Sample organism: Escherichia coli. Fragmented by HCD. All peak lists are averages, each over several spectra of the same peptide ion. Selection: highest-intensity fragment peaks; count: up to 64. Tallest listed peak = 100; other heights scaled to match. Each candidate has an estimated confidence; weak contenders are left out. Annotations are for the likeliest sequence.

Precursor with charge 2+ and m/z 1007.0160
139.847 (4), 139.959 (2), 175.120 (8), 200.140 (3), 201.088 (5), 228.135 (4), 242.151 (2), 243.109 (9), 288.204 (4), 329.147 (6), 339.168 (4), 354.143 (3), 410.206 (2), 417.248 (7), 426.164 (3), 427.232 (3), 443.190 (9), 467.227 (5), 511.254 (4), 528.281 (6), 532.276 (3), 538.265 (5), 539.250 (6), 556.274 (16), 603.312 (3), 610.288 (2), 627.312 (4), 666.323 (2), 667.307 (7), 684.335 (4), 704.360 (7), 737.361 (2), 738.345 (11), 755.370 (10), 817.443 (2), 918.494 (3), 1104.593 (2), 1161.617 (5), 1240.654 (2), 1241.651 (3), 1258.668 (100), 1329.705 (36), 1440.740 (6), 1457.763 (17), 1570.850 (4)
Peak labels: 175.120 = y1 +R, 288.204 = y2 +I, 417.248 = y3 +E, 532.276 = y4 +D, 603.312 = y5 +A, 704.360 = y6 +T, 817.443 = y7 +I, 918.494 = y8 +T, 1104.593 = y10 +VS, 1161.617 = y11 +G, 1258.668 = y12 +P, 1329.705 = y13 +A, 1457.763 = y14 +Q, 1570.850 = y15 +L, 201.088 = b2 +AE, 329.147 = b3 +Q, 443.190 = b4 +N, 556.274 = b5 +L, 684.335 = b6 +Q, 755.370 = b7 +A, 1240.654 = y12-H2O, 1241.651 = y12-NH3, 1440.740 = y14-NH3, 426.164 = b4-NH3, 538.265 = b5-H2O, 539.250 = b5-NH3, 666.323 = b6-H2O, 667.307 = b6-NH3, 737.361 = b7-H2O, 738.345 = b7-NH3, 528.281 = a5, 200.140 = int. NL-CO, 228.135 = int. NL, 242.151 = int. LQ, 243.109 = int. QN, 427.232 = int. NLQA
Proposed peptide: AEQNLQAPGVSTITADEIR [high, 99%]
Matched intensity: 91%
Backbone bonds with an ion: 16 of 18
Order not shown by the fragments: A1-E2, V10-S11